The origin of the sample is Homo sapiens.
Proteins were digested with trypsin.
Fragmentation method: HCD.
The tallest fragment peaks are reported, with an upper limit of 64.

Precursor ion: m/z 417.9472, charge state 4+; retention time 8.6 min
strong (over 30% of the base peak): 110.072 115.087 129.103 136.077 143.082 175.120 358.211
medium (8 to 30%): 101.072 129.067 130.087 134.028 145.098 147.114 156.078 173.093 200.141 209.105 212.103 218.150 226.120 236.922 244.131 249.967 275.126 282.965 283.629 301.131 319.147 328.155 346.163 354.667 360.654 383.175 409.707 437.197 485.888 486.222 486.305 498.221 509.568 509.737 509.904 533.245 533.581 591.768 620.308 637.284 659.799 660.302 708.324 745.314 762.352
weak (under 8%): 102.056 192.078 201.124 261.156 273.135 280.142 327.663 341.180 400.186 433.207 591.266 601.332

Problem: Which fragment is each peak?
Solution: {"129.103": "y1-H2O", "115.087": "a2", "110.072": "immonium H", "136.077": "immonium Y", "358.211": "y3", "143.082": "b2", "533.581": "y14+++ isotope", "147.114": "y1", "486.222": "y12+++ isotope", "130.087": "y1-NH3", "509.904": "y13+++ isotope", "660.302": "y11++ isotope", "659.799": "y11++", "485.888": "y12+++", "533.245": "y14+++", "509.568": "y13+++", "437.197": "y7-NH3++", "486.305": "y4", "509.737": "y9++", "346.163": "int AHH", "244.131": "y2-NH3", "354.667": "b7++", "708.324": "b7", "591.768": "y10++ isotope", "601.332": "y5", "591.266": "y10++", "261.156": "y2", "341.180": "y3-NH3", "400.186": "y14++++", "280.142": "int AAH"}

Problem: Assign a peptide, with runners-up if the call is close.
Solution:
1. AAAHHYGAQ(deam)C(cam)DKPNK - 0.99